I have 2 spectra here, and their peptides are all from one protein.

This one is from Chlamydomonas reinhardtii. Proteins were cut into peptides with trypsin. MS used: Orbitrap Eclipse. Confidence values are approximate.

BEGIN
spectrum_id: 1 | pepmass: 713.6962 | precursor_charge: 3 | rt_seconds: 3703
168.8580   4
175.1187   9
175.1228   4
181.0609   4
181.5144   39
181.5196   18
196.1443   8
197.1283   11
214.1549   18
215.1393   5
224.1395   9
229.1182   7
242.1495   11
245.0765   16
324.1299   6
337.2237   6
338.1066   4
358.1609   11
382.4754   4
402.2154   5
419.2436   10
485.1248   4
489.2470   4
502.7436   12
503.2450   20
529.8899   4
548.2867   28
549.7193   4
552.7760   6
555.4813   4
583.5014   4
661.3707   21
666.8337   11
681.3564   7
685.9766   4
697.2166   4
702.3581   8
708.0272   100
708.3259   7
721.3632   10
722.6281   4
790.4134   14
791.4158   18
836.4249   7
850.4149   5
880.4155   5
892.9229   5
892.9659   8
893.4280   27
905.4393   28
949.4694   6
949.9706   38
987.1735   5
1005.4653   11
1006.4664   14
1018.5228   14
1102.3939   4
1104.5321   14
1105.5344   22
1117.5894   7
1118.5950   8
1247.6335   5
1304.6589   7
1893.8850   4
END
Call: QLLSQEHGEVLDEIEMLR
Estimated confidence: confident
Other candidates: none close
Ions assigned: {"y1": 175.12, "a2": 214.15, "b2-H2O": 224.14, "int EV": 229.12, "b2": 242.15, "int DE": 245.08, "int EHG": 324.13, "b3-H2O": 337.22, "int LDE": 358.16, "y3-NH3": 402.22, "y3": 419.24, "b9-H2O 2+": 502.74, "y4": 548.29, "y5": 661.37, "b6-H2O": 681.36, "parent-NH3 3+": 708.03, "y6": 790.41, "b7": 836.42, "y15 2+": 892.92, "y7": 905.44, "y16 2+": 949.47, "b9-NH3": 1005.47, "y8": 1018.52, "b10-NH3": 1104.53, "y9": 1117.59, "y9 isotope": 1118.60}

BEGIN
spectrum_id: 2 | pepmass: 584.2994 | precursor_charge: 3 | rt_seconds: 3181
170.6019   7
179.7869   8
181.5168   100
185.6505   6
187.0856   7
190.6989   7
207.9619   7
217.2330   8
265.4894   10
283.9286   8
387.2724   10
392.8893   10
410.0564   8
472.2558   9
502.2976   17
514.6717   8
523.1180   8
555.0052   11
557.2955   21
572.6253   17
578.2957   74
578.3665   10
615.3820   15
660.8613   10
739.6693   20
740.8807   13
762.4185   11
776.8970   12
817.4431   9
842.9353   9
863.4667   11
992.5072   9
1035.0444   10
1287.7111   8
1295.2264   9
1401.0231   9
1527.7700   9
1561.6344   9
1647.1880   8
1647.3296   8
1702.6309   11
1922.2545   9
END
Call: QAAC[Carbamidomethyl]SKLETM[Oxidation]LDVIR
Estimated confidence: confident
Other candidates: none close
Ions assigned: {"y3": 387.27, "y4": 502.30, "parent-H2O 3+": 578.30, "y5": 615.38, "y11 2+": 660.86, "y12 2+": 740.88, "y6": 762.42, "y7": 863.47, "y8": 992.51}

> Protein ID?
Kinesin motor domain-containing protein (CHLRE_19g750197v5, A0A2K3CNE1).

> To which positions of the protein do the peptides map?
QAACSKLETMLDVIR (290-304), QLLSQEHGEVLDEIEMLR (724-741).

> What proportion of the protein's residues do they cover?
Coverage = 33/1154 residues = 3%.